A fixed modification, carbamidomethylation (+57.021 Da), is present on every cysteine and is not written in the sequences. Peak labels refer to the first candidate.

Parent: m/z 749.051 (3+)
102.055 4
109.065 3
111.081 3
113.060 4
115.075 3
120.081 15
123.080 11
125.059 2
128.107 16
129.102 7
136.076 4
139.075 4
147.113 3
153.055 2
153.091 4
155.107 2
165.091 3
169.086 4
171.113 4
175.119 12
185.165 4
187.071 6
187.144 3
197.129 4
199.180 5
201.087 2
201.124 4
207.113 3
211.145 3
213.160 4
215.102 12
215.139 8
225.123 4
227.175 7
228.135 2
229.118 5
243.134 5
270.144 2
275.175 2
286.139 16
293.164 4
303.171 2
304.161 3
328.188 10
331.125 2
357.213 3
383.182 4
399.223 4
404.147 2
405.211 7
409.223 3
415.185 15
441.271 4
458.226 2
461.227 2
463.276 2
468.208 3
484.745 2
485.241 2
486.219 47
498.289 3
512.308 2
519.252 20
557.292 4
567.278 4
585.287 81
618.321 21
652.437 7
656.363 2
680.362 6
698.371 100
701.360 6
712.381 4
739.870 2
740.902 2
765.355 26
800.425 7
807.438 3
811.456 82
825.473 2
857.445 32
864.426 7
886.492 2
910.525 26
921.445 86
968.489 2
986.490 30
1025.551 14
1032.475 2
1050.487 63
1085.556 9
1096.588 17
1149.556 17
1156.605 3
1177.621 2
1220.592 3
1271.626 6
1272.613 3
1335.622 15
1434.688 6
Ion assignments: 698.371 b7; 921.445 y8; 811.456 b8; 585.287 b6; 1050.487 y9; 486.219 b5; 857.445 y8-CH4SO; 986.490 y9-CH4SO; 910.525 b9; 765.355 y6; 618.321 y5; 519.252 y4; 1149.556 y10; 1096.588 b11; 286.139 int VDA; 128.107 a1; 1335.622 y12; 415.185 b4; 1025.551 b10; 215.102 int VD; 175.119 y1; 328.188 int IVD; 1085.556 y10-CH4SO; 215.139 a2; 227.175 int LI; 864.426 y7; 405.211 y3; 800.425 y7-CH4SO; 680.362 b7-H2O; 1271.626 y12-CH4SO; 701.360 y6-CH4SO; 187.071 int DA; 1434.688 y13; 243.134 b2; 229.118 int VE; 199.180 int LI-CO; 171.113 int AV; 201.124 int VE-CO; 567.278 b6-H2O; 557.292 a6; 225.123 b2-H2O; 383.182 y6++; 185.165 int VL-CO; 102.055 immonium E; 399.223 int IVDA; 441.271 int LIVD; 213.160 int VL; 1220.592 y11; 468.208 b5-H2O; 304.161 y2; 228.135 int GAV; 461.227 y8++; 1032.475 y9-H2O; 458.226 a5; 331.125 int SDGA
First choice: (+42.01)-LSDGAVLIVDAVEGVM(+15.99)VNTER
Confidence: 0.90
Runners-up: none close
Explained intensity: 86% | Cleavages seen: 18 of 20

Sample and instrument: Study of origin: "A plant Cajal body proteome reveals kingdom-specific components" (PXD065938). Origin (species): Nicotiana benthamiana. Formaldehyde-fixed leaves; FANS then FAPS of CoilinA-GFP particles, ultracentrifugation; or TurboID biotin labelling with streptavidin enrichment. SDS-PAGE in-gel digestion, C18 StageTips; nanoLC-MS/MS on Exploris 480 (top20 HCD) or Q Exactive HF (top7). Conditions of this sample: material: leaf nuclear fractions and isolated Cajal bodies; extract: fluorescence-activated sorted nuclei and particles, crosslink reversed; method: label-free, Orbitrap Exploris 480, top20 HCD; pooled peak list. Proteolysis: trypsin. Fragments with a clear isotope pattern were recalculated as singly charged ions.